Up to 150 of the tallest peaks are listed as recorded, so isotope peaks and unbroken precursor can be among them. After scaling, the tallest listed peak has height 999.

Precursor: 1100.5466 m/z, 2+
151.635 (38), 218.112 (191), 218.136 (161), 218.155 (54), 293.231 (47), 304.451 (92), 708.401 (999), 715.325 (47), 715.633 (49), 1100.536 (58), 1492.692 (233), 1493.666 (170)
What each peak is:
ion	m/z
y5	708.401
b13	1492.692
precursor^2+	1100.536
Peptide candidates:
  EPERRPGQPGSDWPHRLW (prob. 60%)

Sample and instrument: In terms of species, the sample is from Homo sapiens. Recorded for this sample: material: cells; extract: streptavidin pull-down of biotinylated proteins. Digestion enzyme: trypsin. The instrument used was Q Exactive HF. These are deconvoluted peaks, so an ion of higher charge, the precursor included, can appear at its 1+ m/z.